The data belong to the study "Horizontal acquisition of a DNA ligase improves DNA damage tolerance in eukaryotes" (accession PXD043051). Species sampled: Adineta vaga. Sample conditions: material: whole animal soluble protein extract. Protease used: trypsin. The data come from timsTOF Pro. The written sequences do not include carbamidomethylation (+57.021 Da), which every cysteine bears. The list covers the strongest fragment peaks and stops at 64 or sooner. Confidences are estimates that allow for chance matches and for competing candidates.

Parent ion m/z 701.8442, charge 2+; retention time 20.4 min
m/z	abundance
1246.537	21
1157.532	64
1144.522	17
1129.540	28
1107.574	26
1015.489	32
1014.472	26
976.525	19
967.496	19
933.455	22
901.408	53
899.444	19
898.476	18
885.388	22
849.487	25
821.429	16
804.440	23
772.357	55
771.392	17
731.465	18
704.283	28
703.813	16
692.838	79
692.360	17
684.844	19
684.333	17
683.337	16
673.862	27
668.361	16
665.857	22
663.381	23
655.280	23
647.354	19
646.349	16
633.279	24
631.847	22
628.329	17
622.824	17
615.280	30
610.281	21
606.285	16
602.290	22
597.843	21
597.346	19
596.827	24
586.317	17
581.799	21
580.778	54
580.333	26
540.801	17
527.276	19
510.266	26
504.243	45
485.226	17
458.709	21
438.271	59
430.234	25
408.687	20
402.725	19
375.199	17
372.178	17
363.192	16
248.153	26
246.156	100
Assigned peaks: 246.156 is y2, 372.178 is b3, 375.199 is y3, 504.243 is y4, 580.778 is y9^2, 606.285 is b10-17^2, 615.280 is y5-18, 633.279 is y5, 692.838 is precursor-18^2, 772.357 is y6-17, 899.444 is b7, 901.408 is y7-17, 1014.472 is y8-17, 1129.540 is a9, 1157.532 is b9
ID: LEELEREEEAR, 99%
PTMs: none; Formula: C57H95N17O24; Precursor error: +0.2 ppm; Cleavages seen: 6 of 10; Measured neutral mass: 1401.674 Da